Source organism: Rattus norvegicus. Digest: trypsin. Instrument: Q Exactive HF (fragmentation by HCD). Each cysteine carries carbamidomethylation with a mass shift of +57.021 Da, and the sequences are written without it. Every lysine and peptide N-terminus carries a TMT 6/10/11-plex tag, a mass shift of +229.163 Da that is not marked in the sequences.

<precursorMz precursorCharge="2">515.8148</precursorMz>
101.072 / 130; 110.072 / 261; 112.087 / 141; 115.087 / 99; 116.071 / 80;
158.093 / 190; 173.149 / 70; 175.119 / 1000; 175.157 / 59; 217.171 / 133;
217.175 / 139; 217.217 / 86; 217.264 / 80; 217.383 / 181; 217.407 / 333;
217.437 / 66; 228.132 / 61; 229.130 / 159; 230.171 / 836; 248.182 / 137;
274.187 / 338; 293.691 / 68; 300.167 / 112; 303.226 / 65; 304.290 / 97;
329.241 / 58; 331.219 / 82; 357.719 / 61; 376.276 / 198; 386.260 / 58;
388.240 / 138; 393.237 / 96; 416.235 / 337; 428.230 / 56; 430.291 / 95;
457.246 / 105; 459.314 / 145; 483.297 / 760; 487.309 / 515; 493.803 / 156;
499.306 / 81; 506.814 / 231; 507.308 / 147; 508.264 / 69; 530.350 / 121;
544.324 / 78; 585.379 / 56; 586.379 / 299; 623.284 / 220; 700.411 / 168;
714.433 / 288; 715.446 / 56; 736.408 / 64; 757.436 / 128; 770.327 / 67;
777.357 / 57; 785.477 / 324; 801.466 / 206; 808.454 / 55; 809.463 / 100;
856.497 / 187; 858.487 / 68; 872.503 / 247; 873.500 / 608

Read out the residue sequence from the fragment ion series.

At charge 2+, a precursor m/z of 515.8148 gives a neutral mass of 1029.615 Da.

y ions in order from the C-terminus, measured from water plus a proton (19.018):
y1 175.119: +156.101 = R
y ion 544.324: +369.205 = a gap of unknown composition
y ion 700.411: +156.087 = perhaps R, or G + V (order unknown)
MH+ - last y ion: 330.21 = T with the terminal +229.16

The b ladder begins at 1.007 (a proton) and is read from the N-terminus:
b1 331.219: +330.212 = T with the terminal +229.16
b2 388.240: +57.021 = G
b3 487.309: +99.069 = V
b4 586.379: +99.070 = V
b5 714.433: +128.054 = Q
b6 785.477: +71.044 = A
Last b -> MH+ - H2O (whole peptide): 227.13 = perhaps A + R, or L/I + N, or Q + V (order unknown)

Given the precursor mass, the b ion at 785.477 and the y ion at 175.119 break bonds that are 71.03 apart: A

This spectrum was matched to TGVVQAAR, which has a computed mass of 1029.613 Da.

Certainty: 99%
Assignments: immonium Q at 101.072, immonium R-17 at 112.087, y1-17 at 158.093, y1 at 175.119, y2-17 at 229.130, intact tag at 230.171, y3-17 at 300.167, a1 at 303.226, b1 at 331.219, b2 at 388.240, y4-17 at 428.230, a3 at 459.314, b3 at 487.309, prec-18^2 at 506.814, prec-17^2 at 507.308, y5 at 544.324, b4 at 586.379, y7 at 700.411, b5 at 714.433, b6 at 785.477